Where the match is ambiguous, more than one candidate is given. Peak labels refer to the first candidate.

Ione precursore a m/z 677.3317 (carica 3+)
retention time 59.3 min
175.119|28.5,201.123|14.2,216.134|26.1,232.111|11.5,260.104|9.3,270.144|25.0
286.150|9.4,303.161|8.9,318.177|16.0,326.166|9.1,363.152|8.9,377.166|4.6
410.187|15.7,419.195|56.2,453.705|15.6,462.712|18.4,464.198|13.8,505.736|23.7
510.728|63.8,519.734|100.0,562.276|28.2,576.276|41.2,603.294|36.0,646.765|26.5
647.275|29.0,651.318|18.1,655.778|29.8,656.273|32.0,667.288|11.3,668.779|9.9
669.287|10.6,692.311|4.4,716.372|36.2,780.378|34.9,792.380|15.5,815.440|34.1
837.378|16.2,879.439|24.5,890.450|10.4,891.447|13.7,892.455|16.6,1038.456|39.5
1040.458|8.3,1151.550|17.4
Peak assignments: y3 +GNK (318.177) | y6 +M(ox)MA (667.288) | y7 +I (780.378) | y8 +V (879.439) | b5 (651.318) | b5²⁺ (326.166) | b7 +AD (837.378) | b7²⁺ (419.195) | b8²⁺ +S (462.712) | b9 +N (1038.456) | b9²⁺ (519.734) | b10 +I (1151.550) | b10²⁺ (576.276) | y6-CH4SO (603.294) | y7-CH4SO (716.372) | y8-CH4SO (815.440) | b7-H2O²⁺ (410.187) | b8-H2O²⁺ (453.705) | b9-H2O²⁺ (510.728) | int(MAG) (260.104)
Interpretation: ELRDHADSNIVIM(ox)MAGNK
Probability correct: 0.55
Competing matches: ELRDHADSNIVIMM(ox)AGNK - 0.35
Positional isomers that this scan does not fully resolve.
Measured neutral mass: 2028.973 Da

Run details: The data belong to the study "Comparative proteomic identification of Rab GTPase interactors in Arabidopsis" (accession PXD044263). Sampled organism(s): Arabidopsis thaliana. The sample: strain: Col-0; material: roots; treatment: naphthyl acetic acid; dose: 5 µM; time: 3 days after treatment (17 days growth); medium: 0.3x Murashige and Skoog, 1% sucrose, liquid; extract: anti-GFP co-immunoprecipitation of crosslinked microsomes. Proteolytic enzyme: trypsin. Note that the instrument was Q Exactive.